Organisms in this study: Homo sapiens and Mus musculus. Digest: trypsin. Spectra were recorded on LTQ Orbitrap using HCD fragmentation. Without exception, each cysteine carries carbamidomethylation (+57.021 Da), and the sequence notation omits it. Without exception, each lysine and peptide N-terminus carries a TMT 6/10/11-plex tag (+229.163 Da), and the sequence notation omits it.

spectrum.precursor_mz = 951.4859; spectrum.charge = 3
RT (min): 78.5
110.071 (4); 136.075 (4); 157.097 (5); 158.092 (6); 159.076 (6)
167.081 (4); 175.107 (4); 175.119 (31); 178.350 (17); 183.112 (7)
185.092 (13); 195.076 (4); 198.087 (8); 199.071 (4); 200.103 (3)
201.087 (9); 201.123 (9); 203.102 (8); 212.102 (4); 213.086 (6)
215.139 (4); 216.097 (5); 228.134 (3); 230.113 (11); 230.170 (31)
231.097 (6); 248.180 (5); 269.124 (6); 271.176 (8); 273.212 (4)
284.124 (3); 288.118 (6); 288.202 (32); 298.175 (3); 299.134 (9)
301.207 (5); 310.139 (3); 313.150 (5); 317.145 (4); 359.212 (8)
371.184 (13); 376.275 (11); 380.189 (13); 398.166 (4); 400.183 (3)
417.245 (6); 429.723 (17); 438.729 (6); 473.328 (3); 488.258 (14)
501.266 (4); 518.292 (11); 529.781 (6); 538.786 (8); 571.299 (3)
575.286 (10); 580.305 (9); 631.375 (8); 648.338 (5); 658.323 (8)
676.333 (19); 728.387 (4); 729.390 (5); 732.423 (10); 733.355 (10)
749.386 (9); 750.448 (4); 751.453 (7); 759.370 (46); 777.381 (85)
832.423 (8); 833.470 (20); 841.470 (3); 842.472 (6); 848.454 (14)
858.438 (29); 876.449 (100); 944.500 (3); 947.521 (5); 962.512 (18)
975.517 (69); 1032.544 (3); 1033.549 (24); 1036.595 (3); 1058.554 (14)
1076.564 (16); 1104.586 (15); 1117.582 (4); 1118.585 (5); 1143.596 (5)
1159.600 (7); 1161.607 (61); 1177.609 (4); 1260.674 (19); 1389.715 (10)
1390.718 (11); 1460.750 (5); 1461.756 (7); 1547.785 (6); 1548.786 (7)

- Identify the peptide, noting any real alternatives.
  EESTTVVTTQSAEVGAAETTLTELR
How sure: 99%

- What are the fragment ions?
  {"internal VG": 157.097, "y1-NH3": 158.092, "internal SA": 159.076, "internal TT-CO": 175.107, "y1": 175.119, "internal TV-H2O": 183.112, "internal TT-H2O": 185.092, "internal QS-H2O": 198.087, "internal GAA": 200.103, "internal AE": 201.087, "internal TV": 201.123, "internal TT": 203.102, "internal TQ-H2O": 212.102, "internal ET-H2O": 213.086, "internal TL": 215.139, "internal QS": 216.097, "internal VGA": 228.134, "internal TQ": 230.113, "tag ion": 230.170, "internal ET": 231.097, "y2-NH3": 271.176, "internal SAE": 288.118, "y2": 288.202, "internal TQS-H2O": 299.134, "internal TQS": 317.145, "b1": 359.212, "y3": 417.245, "b2": 488.258, "y4-NH3": 501.266, "y4": 518.292, "b3": 575.286, "y5": 631.375, "a4": 648.338, "b4-H2O": 658.323, "b4": 676.333, "y6": 732.423, "a5": 749.386, "b5-H2O": 759.370, "b5": 777.381, "y7": 833.470, "a6": 848.454, "b6-H2O": 858.438, "b6": 876.449, "y8-H2O": 944.500, "a7": 947.521, "y8": 962.512, "b7": 975.517, "y9": 1033.549, "b8-H2O": 1058.554, "b8": 1076.564, "y10": 1104.586, "y11-H2O": 1143.596, "b9-H2O": 1159.600, "y11": 1161.607, "b9": 1177.609, "y12": 1260.674, "y13": 1389.715, "y13 M+1": 1390.718, "y14": 1460.750, "y14 M+1": 1461.756, "y15": 1547.785, "y15 M+1": 1548.786}

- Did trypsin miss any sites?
  Missed sites: 0.